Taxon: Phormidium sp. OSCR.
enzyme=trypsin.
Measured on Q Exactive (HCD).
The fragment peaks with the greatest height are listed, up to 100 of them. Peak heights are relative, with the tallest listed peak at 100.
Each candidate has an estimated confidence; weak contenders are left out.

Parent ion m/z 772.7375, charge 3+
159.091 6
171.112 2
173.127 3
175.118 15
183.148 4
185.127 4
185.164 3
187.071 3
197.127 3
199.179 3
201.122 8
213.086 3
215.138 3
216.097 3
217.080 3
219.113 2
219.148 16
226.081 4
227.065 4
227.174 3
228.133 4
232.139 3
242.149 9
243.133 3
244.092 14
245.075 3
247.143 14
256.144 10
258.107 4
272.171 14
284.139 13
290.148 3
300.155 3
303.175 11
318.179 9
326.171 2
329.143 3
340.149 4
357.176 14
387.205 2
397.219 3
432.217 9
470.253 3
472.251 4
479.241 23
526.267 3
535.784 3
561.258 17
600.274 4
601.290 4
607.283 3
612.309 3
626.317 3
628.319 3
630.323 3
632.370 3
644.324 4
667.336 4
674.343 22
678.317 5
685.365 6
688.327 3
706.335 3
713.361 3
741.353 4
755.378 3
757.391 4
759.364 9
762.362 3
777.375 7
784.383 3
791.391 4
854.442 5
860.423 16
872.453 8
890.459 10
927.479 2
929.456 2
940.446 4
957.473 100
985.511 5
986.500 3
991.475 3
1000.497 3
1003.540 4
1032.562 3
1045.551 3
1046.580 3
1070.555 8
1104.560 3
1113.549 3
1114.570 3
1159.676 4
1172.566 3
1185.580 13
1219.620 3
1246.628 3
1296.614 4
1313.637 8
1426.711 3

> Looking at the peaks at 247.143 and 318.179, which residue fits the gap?
Subtraction gives 71.036, which matches the residue mass of alanine (A) (71.037).

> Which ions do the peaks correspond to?
y1 (175.12), y2 (303.18), y3 (432.22), y4 (561.26), y5 (674.34), y6 (860.42), y7 (957.47), y7^2+ (479.24), y8 (1070.56), y8^2+ (535.78), y9 (1185.58), y10 (1313.64), y11 (1426.71), b2 (247.14), b3 (318.18), b7 (706.34), b8 (777.38), b9 (890.46), b10 (1003.54), b12 (1246.63), y7-NH3 (940.45), y10-NH3 (1296.61), b5-H2O (472.25), b6-H2O (601.29), b7-H2O (688.33), b8-H2O (759.36), b9-H2O (872.45), b11-NH3 (1114.57), a2 (219.15), internal AL (185.13), internal LL-CO (199.18), internal LE-CO (215.14), internal QD-CO (216.10), internal ES (217.08), internal FA (219.11), internal LL (227.17), internal LQ (242.15), internal LE (243.13), internal QD (244.09), internal PW-CO (256.14), internal EQ (258.11), internal PW (284.14), internal FAA (290.15), internal DLP (326.17), internal LQD (357.18), internal LPW (397.22), imm. W (159.09)

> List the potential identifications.
VFAATESALLQDLPWLEEQR
Confidence: very high, 99%

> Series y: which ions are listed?
y1, y2, y3, y4, y5, y6, y7, y8, y9, y10 and y11.